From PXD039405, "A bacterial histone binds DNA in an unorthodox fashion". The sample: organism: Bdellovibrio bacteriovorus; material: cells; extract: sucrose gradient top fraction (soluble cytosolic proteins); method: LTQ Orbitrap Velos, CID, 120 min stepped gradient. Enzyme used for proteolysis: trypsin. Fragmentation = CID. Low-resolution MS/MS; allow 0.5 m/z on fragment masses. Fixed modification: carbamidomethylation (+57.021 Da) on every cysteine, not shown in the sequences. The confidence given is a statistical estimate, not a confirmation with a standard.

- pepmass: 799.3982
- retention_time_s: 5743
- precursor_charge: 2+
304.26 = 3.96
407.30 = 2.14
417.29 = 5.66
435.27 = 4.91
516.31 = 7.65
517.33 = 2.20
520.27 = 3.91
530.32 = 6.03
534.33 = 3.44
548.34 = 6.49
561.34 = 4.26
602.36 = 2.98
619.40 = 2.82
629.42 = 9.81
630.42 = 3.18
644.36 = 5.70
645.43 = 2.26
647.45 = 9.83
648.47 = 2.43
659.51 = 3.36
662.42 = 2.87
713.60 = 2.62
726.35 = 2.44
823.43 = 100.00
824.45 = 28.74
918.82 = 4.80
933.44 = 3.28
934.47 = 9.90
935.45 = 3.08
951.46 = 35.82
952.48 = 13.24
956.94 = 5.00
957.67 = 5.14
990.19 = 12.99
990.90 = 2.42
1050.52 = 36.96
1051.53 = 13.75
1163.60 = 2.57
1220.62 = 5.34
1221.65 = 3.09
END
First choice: ITYGIVQPGSYDER (almost certain)
PTMs: none
Formula: C71H108N18O24
Monoisotopic mass: 1596.7784 Da
Precursor mass error: +2.2 ppm
Intensity explained: 82%
From protein: Type I restriction-modification system, S subunit (hsdS, Q6MH62)
Location: 233-246
Order not shown by the fragments: I1-Y3, G9-D12, E13-R14
Ions assigned:
304.26  y2
407.30  a4
417.29  b4-H2O
435.27  b4
520.27  a5
530.32  b5-H2O
548.34  b5
619.40  a6
629.42  b6-H2O
647.45  b6
648.47  b6 isotope
726.35  y6
823.43  y7
824.45  y7 isotope
933.44  y8-H2O
934.47  y8-NH3
935.45  y8-NH3 isotope
951.46  y8
952.48  y8 isotope
1050.52  y9
1051.53  y9 isotope
1163.60  y10
1220.62  y11
1221.65  y11 isotope